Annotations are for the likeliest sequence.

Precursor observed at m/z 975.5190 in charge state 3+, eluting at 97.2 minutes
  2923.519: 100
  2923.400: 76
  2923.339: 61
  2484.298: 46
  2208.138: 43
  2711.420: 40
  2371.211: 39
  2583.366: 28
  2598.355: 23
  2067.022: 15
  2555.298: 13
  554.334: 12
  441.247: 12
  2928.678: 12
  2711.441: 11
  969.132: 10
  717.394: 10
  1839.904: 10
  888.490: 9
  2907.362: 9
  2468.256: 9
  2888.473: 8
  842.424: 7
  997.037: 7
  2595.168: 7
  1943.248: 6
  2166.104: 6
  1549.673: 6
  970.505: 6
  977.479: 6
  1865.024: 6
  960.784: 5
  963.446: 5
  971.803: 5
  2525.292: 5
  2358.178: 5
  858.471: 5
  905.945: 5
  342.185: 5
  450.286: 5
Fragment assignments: 441.247 b4 | 554.334 b5 | 717.394 b6 | 888.490 y8 | 905.945 b16^2 | 2208.138 y20 | 2371.211 y21 | 2484.298 y22 | 2583.366 y23 | 2711.420 y24
Proposed sequence: NVQVLYSEQSPLSHDLILNLTQDGIK
Confidence in the match: 0.90
Modifications: none | Molecular formula: C129H210N34O43 | Monoisotopic mass: 2923.5291 Da | Precursor error: +2.1 ppm | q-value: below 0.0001 | Species: Homo sapiens | Order not shown by the fragments: N1-V2, S7-L16, N19-K26

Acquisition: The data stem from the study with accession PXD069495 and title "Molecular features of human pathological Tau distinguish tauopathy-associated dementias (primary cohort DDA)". The origin of the sample is Homo sapiens. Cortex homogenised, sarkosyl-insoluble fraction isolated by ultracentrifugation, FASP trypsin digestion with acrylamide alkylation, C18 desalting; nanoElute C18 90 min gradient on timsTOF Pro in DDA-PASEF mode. Cleavage enzyme: trypsin. Instrument used: timsTOF Pro.